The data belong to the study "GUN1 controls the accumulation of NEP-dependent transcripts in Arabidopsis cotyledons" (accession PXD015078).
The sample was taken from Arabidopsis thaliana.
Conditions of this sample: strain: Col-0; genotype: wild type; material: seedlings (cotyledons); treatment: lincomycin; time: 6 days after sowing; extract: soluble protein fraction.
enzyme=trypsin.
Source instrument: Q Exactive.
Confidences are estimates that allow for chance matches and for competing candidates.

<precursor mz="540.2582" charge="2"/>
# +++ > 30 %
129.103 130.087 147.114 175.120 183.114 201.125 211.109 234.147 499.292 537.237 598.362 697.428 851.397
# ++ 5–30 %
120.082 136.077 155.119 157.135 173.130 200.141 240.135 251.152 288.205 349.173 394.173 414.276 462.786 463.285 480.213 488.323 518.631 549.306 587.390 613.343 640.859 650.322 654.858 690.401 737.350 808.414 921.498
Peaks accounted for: 147.11 y_1; 234.15 y_2; 349.17 y_3; 480.21 y_4; 537.24 y_5; 650.32 y_6; 737.35 y_7; 851.40 y_9; 129.10 y_1-H2O; 130.09 y_1-NH3; 211.11 b_2-H2O; 201.13 a_2
Sequence: EVGGSLGMDSK (almost certain, 99%)
Modifications: none | Elemental formula: C43H74N12O18S | Theoretical neutral mass: 1078.4965 Da | Precursor mass error: +5.0 ppm | Matched intensity: 46% | Bonds covered: 8 of 10 | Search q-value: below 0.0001 | Observed mass: 1078.502 Da | Stretches of unproven order: E1-V2